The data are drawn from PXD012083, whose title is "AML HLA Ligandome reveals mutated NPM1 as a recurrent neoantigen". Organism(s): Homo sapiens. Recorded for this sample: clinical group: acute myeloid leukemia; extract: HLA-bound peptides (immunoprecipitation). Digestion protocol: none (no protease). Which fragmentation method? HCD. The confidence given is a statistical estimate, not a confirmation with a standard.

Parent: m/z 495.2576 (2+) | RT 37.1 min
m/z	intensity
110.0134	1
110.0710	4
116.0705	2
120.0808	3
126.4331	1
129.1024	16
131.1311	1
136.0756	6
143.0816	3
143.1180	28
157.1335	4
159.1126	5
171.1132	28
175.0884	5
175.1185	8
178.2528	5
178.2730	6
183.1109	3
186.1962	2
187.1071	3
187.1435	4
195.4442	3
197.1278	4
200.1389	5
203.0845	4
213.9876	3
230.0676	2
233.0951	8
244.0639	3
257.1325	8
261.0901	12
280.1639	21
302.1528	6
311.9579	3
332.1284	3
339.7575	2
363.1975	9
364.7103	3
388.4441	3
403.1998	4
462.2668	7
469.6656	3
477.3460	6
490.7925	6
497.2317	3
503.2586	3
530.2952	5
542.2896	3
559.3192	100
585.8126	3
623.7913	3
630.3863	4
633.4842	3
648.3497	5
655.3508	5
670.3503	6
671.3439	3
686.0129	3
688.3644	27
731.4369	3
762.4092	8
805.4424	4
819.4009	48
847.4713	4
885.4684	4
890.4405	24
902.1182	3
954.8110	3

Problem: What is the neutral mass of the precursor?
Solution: 988.501 Da, the result of (m/z minus 1.00728) times 2.

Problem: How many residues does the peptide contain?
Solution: Number of residues: 9.

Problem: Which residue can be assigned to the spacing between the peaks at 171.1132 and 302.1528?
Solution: For a gap of 131.0396, the match is methionine (M), with residue mass 131.0405.

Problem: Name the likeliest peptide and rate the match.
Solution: VAMEPVSTR (99%)

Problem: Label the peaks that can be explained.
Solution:
143.1180  a2
159.1126  int(VS-CO)
171.1132  b2
175.0884  int(AM-CO)
175.1185  y1
187.1071  int(VS)
197.1278  int(PV)
203.0845  int(AM)
233.0951  int(ME-CO)
261.0901  int(ME)
280.1639  y5++
302.1528  b3
332.1284  int(AME)
363.1975  y3
462.2668  y4
542.2896  y5-NH3
559.3192  y5
670.3503  y6-H2O
688.3644  y6
819.4009  y7
890.4405  y8

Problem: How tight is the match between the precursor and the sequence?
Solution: -0.5 ppm, based on a calculated m/z of 495.2579.